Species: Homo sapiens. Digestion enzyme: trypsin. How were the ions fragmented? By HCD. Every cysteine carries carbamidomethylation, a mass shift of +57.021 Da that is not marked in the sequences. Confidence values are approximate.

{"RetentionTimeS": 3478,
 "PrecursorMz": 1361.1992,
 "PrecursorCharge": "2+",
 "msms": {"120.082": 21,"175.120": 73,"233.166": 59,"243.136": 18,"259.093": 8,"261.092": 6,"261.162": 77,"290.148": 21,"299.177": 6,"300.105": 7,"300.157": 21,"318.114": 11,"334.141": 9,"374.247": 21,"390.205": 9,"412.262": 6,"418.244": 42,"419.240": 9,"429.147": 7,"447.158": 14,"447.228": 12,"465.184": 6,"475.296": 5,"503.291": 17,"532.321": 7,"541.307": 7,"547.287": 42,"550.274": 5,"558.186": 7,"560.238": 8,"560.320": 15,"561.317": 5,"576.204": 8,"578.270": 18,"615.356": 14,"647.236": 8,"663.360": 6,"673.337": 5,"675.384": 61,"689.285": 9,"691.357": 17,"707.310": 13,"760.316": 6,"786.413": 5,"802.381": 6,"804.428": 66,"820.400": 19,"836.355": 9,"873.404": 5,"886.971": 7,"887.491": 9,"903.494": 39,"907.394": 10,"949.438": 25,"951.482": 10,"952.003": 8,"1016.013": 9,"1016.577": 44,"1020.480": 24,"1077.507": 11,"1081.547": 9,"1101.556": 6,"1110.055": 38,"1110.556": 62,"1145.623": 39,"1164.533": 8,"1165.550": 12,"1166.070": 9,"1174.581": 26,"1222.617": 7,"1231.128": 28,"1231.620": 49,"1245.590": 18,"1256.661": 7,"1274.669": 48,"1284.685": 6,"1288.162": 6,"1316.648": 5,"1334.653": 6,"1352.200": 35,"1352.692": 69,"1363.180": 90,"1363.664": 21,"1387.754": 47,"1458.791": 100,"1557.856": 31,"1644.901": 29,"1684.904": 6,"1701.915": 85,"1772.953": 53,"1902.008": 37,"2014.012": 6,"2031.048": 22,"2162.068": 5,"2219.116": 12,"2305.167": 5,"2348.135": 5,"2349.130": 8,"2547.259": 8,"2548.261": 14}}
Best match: FIIEGMEEAGSVALEELVEKEKDR
Confidence in the match: firm
Alternatives: none
Formula: C118H193N29O42S | Theoretical neutral mass: 2720.3579 Da | Share of listed intensity explained: 83% | Species: Homo sapiens | Precursor neutral mass: 2720.384 Da | Order not shown by the fragments: F1-I2
Identified fragments:
- 1458.791: y12+
- 1701.915: y15+
- 261.162: b2+
- 175.120: y1+
- 1352.692: parent-NH3++
- 804.428: y6+
- 1110.556: y20++ iso1
- 675.384: y5+
- 233.166: a2+
- 1772.953: y16+
- 1231.620: y22++ iso1
- 1274.669: y10+
- 1387.754: y11+
- 1016.577: y8+
- 547.287: y4+
- 418.244: y3+
- 903.494: y7+
- 1145.623: y9+
- 1110.055: y20++
- 1902.008: y17+
- 1352.200: parent-H2O++
- 1557.856: y13+
- 1644.901: y14+
- 1231.128: y22++
- 1174.581: y21++
- 949.438: b8+
- 1020.480: b9+
- 2031.048: y18+
- 374.247: b3+
- 290.148: y2+
- 120.082: immonium F
- 300.157: internal IEG
- 820.400: b7+
- 1245.590: b12-H2O+
- 243.136: internal IE
- 691.357: b6+
- 503.291: b4+
- 560.320: b5+
- 2548.261: b23+ iso1
- 447.158: internal EGME
- 2219.116: y20+
- 318.114: internal EGM
- 1077.507: b10+
- 1016.013: y18++
- 1166.070: y21-NH3++
- 1081.547: y19++
- 259.093: internal EE
- 2349.130: y21+ iso1
- 1164.533: b11+
- 2547.259: b23+
- 300.105: internal EGM-H2O
- 886.971: y16++
- 1222.617: y22-NH3++
- 1256.661: y10-H2O+
- 261.092: internal ME
- 1101.556: y20-NH3++
- 1334.653: b13+
- 1684.904: y15-NH3+
- 802.381: b7-H2O+
- 2014.012: y18-NH3+
- 663.360: a6+
- 2348.135: y21+
- 2162.068: y19+
- 475.296: a4+
- 673.337: b6-H2O+
- 786.413: y6-H2O+
- 1316.648: b13-H2O+